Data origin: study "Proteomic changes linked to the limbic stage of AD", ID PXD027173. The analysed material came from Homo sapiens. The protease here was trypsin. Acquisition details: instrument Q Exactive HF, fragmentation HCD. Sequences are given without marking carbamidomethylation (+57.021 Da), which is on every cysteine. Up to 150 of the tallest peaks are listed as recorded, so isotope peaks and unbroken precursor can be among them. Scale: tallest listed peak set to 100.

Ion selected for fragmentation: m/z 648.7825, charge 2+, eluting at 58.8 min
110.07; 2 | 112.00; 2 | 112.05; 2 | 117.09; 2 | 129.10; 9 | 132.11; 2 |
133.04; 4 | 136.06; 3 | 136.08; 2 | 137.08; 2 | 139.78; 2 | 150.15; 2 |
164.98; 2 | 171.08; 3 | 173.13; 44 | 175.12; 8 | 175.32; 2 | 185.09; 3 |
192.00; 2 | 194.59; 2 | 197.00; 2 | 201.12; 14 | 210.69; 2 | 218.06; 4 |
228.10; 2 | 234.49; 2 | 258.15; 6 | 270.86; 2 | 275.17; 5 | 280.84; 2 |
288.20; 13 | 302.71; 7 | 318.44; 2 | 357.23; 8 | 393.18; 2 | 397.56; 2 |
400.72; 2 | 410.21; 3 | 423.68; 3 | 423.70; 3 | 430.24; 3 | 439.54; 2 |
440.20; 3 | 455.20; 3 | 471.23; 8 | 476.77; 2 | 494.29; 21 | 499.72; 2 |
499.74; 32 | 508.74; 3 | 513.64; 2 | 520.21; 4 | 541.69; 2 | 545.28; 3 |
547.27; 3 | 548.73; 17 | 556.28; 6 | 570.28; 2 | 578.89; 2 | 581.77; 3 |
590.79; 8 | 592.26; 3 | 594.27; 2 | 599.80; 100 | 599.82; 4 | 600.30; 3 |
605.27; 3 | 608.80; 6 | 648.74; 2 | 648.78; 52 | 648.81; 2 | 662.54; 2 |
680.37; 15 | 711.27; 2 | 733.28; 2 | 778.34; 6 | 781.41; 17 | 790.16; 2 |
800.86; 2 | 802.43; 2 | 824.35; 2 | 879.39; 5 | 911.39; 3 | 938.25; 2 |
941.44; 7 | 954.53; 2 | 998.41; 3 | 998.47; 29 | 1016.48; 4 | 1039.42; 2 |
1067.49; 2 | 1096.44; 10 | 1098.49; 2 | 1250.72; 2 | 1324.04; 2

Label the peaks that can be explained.
175.12 y1+ | 288.20 y2+ | 455.20 y3+ | 592.26 y4+ | 778.34 y5+ | 879.39 y6+ | 440.20 y6++ | 1039.42 y7+ | 520.21 y7++ | 1096.44 y8+ | 548.73 y8++ | 605.27 y9++ | 201.12 b2+ | 258.15 b3+ | 357.23 y3-H3PO4+ | 494.29 y4-H3PO4+ | 680.37 y5-H3PO4+ | 781.41 y6-H3PO4+ | 941.44 y7-H3PO4+ | 471.23 y7-H3PO4++ | 998.47 y8-H3PO4+ | 499.74 y8-H3PO4++ | 556.28 y9-H3PO4++ | 824.35 b7-H2O+ | 911.39 b8-H3PO4+ | 173.13 a2+ | 599.80 p-H3PO4++ | 648.78 p++ | 218.06 internal GC | 110.07 immonium H | 133.04 immonium C(cam) | 600.30 p-H3PO4++ isotope

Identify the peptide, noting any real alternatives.
1. SLGCTWHS(ph)LR (very high)

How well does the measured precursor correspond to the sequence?
Theoretical m/z = 648.7814, thus error = +1.7 ppm.

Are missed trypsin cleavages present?
Count: 0.

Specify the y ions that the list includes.
y1, y2, y3, y4, y5, y6, y7, y8 and y9.

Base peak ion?
The identity of the m/z 599.80 peak is p-H3PO4++: the whole peptide after loss of phosphoric acid.